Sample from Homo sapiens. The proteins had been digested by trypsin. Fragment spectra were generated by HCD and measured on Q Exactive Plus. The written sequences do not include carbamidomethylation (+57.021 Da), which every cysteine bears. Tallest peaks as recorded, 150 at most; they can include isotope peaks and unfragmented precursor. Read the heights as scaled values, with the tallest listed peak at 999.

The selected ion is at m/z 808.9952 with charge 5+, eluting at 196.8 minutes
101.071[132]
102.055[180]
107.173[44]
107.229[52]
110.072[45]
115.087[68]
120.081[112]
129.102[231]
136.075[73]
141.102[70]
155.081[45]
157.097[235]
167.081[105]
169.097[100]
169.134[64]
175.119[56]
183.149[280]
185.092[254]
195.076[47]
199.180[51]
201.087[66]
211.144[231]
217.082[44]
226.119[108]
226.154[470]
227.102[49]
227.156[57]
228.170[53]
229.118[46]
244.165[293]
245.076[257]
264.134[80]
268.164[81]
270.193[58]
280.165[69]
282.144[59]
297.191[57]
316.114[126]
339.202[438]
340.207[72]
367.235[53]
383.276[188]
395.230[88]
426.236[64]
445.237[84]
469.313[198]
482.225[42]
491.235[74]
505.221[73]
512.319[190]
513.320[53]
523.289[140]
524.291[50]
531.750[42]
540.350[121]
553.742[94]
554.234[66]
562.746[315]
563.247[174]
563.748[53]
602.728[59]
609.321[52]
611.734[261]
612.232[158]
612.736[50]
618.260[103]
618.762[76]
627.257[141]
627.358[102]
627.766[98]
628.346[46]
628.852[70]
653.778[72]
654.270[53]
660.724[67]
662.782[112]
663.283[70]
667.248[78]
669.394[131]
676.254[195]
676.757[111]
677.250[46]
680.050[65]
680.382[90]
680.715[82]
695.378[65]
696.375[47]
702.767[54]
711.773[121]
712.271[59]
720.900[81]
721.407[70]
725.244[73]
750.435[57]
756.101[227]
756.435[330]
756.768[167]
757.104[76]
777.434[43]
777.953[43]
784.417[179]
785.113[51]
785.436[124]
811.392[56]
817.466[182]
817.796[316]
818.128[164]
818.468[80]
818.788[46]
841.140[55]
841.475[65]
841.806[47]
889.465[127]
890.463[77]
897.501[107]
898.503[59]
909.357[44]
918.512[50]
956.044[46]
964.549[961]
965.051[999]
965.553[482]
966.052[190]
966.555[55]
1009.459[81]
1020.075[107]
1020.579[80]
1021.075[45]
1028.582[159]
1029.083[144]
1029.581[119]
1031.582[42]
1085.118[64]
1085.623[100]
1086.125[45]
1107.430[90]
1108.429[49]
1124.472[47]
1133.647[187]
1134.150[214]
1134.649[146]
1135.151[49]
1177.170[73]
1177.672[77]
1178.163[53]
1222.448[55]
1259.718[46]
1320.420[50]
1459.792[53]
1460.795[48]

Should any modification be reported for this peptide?
Yes, the peptide bears phosphorylation on S6 and phosphorylation on S8.

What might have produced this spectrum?
1) RLLEDS[Phospho]DS[Phospho]EDEAAPSPLQPALRPNPTAILDEAPKPK | very strong, 99%

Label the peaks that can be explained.
244.17,y(2)
469.31,y(4)
540.35,y(5)
669.39,y(6)
784.42,y(7)
897.50,y(8)
964.55,y(18)^2+
1028.58,y(19)^2+
1085.12,y(20)^2+
1133.65,y(21)^2+
756.10,y(21)^3+
1177.17,y(22)^2+
785.11,y(22)^3+
817.47,y(23)^3+
841.14,y(24)^3+
270.19,b(2)
383.28,b(3)
512.32,b(4)
660.72,b(10)^2+
725.24,b(11)^2+
129.10,y(1)-H2O
226.15,y(2)-H2O
956.04,y(18)-NH3^2+
1020.08,y(19)-NH3^2+
811.39,b(7)-H3PO4
1107.43,b(9)-H3PO4
1222.45,b(10)-H3PO4
611.73,b(10)-H3PO4^2+
676.25,b(11)-H3PO4^2+
711.77,b(12)-H3PO4^2+
264.13,int PSP-H2O
282.14,int PSP
297.19,int APK
316.11,int DEA
339.20,int PLQ
395.23,int PSPL
426.24,int SPLQ
523.29,int PSPLQ
101.07,imm. Q
102.06,imm. E
227.16,y(2)-H2O M+1
340.21,int PLQ M+1
513.32,b(4) M+1
524.29,int PSPLQ M+1
612.23,b(10)-H3PO4^2+ M+1
612.74,b(10)-H3PO4^2+ M+2
676.76,b(11)-H3PO4^2+ M+1
712.27,b(12)-H3PO4^2+ M+1
756.44,y(21)^3+ M+1
756.77,y(21)^3+ M+2
757.10,y(21)^3+ M+3
817.80,y(23)^3+ M+1
818.13,y(23)^3+ M+2
818.47,y(23)^3+ M+3
841.48,y(24)^3+ M+1
841.81,y(24)^3+ M+2
898.50,y(8) M+1
965.05,y(18)^2+ M+1
965.55,y(18)^2+ M+2
966.05,y(18)^2+ M+3
1020.58,y(19)-NH3^2+ M+1
1021.08,y(19)-NH3^2+ M+2
1029.08,y(19)^2+ M+1
1029.58,y(19)^2+ M+2
1085.62,y(20)^2+ M+1
1086.13,y(20)^2+ M+2
1108.43,b(9)-H3PO4 M+1
1134.15,y(21)^2+ M+1
1134.65,y(21)^2+ M+2
1135.15,y(21)^2+ M+3
1177.67,y(22)^2+ M+1